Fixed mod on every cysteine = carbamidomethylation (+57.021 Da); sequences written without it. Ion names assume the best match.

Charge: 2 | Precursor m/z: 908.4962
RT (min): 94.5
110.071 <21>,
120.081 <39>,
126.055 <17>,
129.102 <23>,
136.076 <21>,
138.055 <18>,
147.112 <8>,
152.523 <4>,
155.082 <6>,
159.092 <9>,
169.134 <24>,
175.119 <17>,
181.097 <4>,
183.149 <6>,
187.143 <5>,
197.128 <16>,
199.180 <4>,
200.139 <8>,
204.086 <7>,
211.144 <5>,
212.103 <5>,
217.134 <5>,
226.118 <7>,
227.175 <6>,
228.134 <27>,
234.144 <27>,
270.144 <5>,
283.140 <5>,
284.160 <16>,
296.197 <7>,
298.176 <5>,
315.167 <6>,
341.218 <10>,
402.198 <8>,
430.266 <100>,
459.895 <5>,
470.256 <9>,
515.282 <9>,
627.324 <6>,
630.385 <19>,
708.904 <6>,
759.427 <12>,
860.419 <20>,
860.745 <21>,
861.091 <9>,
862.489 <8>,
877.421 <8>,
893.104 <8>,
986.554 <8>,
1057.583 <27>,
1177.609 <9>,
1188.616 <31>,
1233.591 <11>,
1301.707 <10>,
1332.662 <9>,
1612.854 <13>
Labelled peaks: y1 147.112 | y2 234.144 | y4 430.266 | y6 630.385 | y7 759.427 | y9 986.554 | y11 1188.616 | y12 1301.707 | b4 402.198 | b5 515.282 | b10 1057.583 | y1-18 129.102 | b3-18 270.144 | internal PVS 284.160 | internal SLP 298.176 | internal SIN 315.167 | internal INL 341.218
Candidate peptides:
  SSINLLMANLESLPVSK (99%)
Chemical formula: C79H138N20O26S; Theoretical neutral mass: 1814.9812 Da; Explained intensity: 43%; Bond coverage: 9 of 16; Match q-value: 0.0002; Measured neutral mass: 1814.978 Da; Residues whose order the peaks leave open: S1-N4, M7-A8, N9-L10, S12-L13, P14-V15

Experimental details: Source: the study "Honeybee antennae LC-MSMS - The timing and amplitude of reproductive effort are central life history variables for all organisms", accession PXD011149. Biological source: Apis mellifera. Proteins were digested with trypsin. The mass spectrometer used for acquisition was Q Exactive.